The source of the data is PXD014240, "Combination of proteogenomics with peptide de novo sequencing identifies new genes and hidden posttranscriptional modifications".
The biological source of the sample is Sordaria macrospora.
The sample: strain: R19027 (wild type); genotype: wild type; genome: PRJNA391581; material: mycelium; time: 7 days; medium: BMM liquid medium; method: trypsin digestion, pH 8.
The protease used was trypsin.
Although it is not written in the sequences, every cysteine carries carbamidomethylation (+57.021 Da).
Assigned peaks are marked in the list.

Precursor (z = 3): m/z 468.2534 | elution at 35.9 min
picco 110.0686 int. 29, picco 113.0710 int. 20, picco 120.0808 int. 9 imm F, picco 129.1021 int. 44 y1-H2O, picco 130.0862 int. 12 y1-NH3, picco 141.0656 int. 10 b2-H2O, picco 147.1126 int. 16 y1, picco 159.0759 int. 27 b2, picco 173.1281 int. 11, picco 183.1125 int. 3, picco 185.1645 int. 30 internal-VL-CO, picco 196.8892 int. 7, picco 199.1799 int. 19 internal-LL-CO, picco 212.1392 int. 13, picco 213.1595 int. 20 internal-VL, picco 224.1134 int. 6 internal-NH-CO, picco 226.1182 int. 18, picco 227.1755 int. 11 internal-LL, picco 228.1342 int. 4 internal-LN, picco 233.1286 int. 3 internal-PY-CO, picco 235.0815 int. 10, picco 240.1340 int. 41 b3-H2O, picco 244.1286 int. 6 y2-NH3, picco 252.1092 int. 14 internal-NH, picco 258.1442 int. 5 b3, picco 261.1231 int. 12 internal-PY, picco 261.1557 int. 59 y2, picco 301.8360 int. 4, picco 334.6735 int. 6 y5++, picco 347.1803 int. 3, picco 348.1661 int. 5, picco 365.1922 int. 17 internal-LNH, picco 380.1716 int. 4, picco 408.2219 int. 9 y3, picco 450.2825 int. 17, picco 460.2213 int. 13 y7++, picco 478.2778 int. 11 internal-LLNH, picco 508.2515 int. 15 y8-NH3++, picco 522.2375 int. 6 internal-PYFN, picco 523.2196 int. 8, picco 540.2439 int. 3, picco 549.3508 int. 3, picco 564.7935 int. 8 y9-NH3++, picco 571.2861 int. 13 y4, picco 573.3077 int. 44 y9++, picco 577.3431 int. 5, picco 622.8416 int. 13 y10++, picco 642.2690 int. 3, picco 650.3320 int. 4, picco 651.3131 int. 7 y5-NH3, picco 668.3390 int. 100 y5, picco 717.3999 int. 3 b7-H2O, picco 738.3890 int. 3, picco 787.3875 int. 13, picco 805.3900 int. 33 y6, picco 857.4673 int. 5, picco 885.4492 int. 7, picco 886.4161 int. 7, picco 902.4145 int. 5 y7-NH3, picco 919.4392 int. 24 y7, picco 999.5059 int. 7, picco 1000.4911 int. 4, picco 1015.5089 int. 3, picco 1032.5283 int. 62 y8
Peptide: GTVLLNHPYFNK (almost certain)
Mods: none | Formula: C66H99N17O17 | Calculated monoisotopic mass: 1401.7405 Da | Backbone bonds with an ion: 10 of 11 | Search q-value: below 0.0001 | Species: Sordaria macrospora | Observed mass: 1401.738 Da